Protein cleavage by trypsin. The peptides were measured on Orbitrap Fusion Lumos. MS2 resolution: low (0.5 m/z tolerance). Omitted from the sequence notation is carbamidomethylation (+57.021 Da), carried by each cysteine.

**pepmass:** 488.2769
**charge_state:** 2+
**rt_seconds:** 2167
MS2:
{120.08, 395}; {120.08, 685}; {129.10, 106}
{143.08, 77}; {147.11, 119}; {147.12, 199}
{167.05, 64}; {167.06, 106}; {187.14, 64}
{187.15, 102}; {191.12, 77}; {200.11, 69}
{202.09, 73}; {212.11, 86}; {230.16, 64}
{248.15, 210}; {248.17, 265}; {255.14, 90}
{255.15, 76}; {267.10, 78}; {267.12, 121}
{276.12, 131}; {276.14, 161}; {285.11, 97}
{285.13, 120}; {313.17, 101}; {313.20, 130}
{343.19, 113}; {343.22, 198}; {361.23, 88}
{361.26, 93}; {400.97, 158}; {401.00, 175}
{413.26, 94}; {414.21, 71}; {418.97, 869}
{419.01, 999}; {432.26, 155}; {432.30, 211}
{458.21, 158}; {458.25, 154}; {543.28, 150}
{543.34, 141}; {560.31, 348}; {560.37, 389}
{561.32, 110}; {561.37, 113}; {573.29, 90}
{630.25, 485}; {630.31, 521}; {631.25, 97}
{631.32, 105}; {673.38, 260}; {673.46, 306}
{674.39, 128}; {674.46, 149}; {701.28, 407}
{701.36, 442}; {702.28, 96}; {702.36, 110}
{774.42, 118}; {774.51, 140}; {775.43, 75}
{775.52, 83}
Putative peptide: GGSTIQAITK (good, 90%)
Mods: none | Molecular formula: C41H74N12O15 | Calculated mass: 974.5397 Da | Mass error: -0.4 ppm | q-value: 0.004 | Measured neutral mass: 974.539 Da | Order not fixed by the main ion series: G1-S3
Fragment matches:
y5 560.37
y6 673.46
y2 248.17
y4 432.30
y1 147.12
y3-H2O 343.22
y5-NH3 543.28
y7 774.51
y6 M+1 674.39
b4-H2O 285.13
y5 M+1 561.32
y1-H2O 129.10
y3 361.26
y7 M+1 775.43
b3 202.09
y2-H2O 230.16